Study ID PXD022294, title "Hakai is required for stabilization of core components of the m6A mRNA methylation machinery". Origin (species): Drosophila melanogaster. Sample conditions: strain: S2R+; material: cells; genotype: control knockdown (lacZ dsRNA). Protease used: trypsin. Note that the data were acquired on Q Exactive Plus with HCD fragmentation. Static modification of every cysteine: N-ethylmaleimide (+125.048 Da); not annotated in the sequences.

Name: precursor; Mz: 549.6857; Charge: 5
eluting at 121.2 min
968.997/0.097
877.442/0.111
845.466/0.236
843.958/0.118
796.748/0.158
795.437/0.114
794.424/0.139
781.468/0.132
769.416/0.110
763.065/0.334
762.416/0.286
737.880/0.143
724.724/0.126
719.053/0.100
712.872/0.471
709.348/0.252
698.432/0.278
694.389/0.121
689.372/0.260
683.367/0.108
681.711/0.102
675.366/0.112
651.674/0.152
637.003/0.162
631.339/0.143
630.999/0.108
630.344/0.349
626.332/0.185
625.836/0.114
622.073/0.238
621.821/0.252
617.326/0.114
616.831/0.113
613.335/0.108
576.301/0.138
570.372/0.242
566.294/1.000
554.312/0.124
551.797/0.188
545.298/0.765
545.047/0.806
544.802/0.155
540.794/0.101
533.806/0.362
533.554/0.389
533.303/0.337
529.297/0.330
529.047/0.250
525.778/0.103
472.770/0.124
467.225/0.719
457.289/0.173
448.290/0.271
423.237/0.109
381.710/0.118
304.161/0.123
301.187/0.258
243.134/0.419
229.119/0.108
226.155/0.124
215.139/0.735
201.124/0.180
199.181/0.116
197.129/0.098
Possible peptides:
#1 LEGGTDEDLKVLDEKPKDPVVYER	0.99
Modifications: none
Calculated mass: 2743.3916 Da
Error: +0.2 ppm
Observed mass: 2743.392 Da
Order not shown by the fragments: L1-E2, D8-K10, D13-K15, P16-K17, P19-V20, E23-R24
Matched peaks: {"304.161": "y_2 +ER", "467.225": "y_3 +Y", "566.294": "y_4 +V", "762.416": "y_6 +PV", "381.710": "y_6++", "877.442": "y_7 +D", "551.797": "y_9++ +PK", "737.880": "y_12++ +DEK", "794.424": "y_13++ +L", "843.958": "y_14++ +V", "681.711": "y_17+++ +DLK", "724.724": "y_18+++ +E", "763.065": "y_19+++ +D", "796.748": "y_20+++ +T", "243.134": "b_2 +LE", "215.139": "a_2"}
Looks chimeric with: KLDFTTTKDTVVM(+15.99)QLRPGK, 4+, precursor 549.30. Ions: y_3 301.187, y_4 457.289, y_5 570.372, y_6 698.432, y_7 845.466